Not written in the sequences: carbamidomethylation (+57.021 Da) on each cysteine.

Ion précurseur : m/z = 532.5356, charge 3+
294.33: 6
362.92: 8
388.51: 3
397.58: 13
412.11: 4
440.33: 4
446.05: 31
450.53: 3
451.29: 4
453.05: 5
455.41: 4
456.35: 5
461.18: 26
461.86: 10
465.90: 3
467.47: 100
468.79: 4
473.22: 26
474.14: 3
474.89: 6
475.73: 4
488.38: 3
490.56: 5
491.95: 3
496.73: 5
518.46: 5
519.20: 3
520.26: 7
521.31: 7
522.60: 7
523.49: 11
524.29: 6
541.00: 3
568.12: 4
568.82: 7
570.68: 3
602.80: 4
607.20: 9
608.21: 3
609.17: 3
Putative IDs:
#1 RHSHS[+79.9663]HS[+79.9663]PM[+15.9949]STR (60%)
#2 RHS[+79.9663]HSHS[+79.9663]PM[+15.9949]STR (30%)
The peaks do not settle the modification site.
Taxon: Mus musculus
Observed mass: 1594.585 Da
What each peak is, assuming the first: 607.20 is y5 | 446.05 is b7-H3PO4^2

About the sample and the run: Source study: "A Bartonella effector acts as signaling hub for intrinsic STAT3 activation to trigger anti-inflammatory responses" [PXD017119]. In terms of species, the sample is from Mus musculus. Sample conditions: strain: JAWS II; extract: TiO2 phosphopeptide enrichment. Data acquired on LTQ Orbitrap Elite. Low-resolution MS/MS; allow 0.5 m/z on fragment masses.